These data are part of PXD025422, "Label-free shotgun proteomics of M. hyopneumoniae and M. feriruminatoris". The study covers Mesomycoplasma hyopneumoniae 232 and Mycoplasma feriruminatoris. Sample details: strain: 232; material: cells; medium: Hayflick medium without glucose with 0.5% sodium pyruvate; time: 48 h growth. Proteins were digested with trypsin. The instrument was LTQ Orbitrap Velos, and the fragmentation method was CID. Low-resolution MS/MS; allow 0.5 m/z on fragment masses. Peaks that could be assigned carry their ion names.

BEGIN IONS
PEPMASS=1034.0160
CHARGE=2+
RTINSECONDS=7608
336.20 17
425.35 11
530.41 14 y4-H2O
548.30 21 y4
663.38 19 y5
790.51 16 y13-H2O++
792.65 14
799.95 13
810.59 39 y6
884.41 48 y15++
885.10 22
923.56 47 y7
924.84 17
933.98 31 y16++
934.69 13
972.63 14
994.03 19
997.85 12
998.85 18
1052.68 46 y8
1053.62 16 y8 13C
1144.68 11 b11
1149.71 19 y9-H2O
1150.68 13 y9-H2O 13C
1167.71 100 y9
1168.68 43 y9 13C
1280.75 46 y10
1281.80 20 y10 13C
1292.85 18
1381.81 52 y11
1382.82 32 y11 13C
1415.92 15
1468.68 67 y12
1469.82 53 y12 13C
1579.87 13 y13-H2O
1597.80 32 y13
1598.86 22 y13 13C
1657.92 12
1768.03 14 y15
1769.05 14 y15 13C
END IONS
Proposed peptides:
  SLVGLESTIDEIFDHTYK: very strong
Chemical formula: C93H143N21O32 | Theoretical neutral mass: 2066.0208 Da | Matched intensity: 80% | Backbone bonds with an ion: 12 of 17 | Source protein: Pyruvate dehydrogenase E1 component subunit alpha (pdhA, Q601D7) | Location: 336-353 | Neutral mass: 2066.017 Da | Order not fixed by the main ion series: S1-L2, G4-L5, H15-K18